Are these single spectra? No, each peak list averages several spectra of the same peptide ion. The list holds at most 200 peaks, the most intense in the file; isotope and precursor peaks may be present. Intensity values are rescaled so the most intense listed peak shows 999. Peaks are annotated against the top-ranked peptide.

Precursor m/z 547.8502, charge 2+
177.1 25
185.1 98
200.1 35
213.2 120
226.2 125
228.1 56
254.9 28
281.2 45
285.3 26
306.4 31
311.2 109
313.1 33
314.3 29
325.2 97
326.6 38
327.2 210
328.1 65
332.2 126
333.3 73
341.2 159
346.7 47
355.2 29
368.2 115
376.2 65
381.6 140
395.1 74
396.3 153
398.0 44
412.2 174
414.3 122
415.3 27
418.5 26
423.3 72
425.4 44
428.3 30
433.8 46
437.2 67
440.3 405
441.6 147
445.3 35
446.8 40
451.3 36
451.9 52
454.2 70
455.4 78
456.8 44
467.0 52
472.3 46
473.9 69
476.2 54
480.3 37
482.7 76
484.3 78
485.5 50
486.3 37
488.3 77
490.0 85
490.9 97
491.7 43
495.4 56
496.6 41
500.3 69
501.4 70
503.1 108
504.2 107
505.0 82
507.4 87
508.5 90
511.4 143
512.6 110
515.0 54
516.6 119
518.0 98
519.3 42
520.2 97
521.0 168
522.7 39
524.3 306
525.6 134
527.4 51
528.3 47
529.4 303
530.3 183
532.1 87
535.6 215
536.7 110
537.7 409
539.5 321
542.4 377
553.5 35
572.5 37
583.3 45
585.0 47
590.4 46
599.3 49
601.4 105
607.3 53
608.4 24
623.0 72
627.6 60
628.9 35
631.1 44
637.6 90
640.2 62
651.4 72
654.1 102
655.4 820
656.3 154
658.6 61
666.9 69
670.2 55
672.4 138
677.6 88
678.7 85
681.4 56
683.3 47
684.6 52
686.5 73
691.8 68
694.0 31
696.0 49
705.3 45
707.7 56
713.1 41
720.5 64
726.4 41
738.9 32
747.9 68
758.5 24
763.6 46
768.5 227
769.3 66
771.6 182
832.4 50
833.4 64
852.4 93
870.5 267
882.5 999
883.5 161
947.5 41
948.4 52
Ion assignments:
a2: 185.1
y2-H2O: 200.1
b2: 213.2
b3: 327.2
y4: 332.2
a4: 412.2
b4-NH3: 423.3
y5-NH3: 428.3
b4: 440.3
y5: 445.3
y6: 542.4
y7: 655.4
y7 isotope: 656.3
b7: 763.6
y8: 768.5
y9: 882.5
y9 isotope: 883.5
Plausible peptides:
* IVNLIPIGGAK | 99%
Mods: none | Explained intensity: 29% | From protein: Urease (ure1, O00084) | Residues whose order the peaks leave open: I1-V2, G8-K11

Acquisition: Sample: Schizosaccharomyces pombe. MS2 fragmentation method: CID. MS2 resolution: low (0.5 m/z tolerance).